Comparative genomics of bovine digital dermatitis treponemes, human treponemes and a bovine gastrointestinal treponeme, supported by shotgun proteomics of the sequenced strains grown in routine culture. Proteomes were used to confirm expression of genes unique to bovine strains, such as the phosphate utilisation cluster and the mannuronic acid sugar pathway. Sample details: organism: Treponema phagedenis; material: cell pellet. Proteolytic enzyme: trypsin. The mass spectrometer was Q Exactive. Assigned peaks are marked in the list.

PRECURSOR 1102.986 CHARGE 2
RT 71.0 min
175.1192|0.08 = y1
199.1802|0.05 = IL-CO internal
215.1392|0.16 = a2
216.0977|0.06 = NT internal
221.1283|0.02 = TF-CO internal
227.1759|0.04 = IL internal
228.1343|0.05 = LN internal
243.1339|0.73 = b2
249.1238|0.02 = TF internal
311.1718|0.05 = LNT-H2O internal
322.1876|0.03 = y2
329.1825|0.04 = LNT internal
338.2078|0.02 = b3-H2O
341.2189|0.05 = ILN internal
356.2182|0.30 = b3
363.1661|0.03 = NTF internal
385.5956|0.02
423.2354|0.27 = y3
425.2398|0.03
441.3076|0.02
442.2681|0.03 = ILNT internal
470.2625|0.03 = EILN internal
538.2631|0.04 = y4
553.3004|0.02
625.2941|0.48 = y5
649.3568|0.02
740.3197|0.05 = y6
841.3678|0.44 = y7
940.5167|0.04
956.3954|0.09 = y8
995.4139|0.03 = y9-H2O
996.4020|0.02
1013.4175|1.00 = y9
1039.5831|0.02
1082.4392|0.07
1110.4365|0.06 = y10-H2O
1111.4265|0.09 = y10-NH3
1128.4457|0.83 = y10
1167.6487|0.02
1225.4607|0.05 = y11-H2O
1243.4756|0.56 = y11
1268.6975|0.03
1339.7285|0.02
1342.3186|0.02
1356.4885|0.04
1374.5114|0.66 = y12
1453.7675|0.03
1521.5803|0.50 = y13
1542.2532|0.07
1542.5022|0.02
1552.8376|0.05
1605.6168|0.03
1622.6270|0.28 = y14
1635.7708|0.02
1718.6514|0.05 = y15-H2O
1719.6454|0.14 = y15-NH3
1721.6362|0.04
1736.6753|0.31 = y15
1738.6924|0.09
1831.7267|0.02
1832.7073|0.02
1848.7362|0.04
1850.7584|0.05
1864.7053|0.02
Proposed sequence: IEILNTFMDN(+0.98)GDTDSDTFR [99%]
PTMs: deamidation on N10; Formula: C93H141N23O37S; Explained intensity: 90%; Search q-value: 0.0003; Protein: Transcription elongation factor GreA (greA, A0A0B7GV08); Location: 467-485; Observed mass: 2203.957 Da; Order taken from the database: I1-E2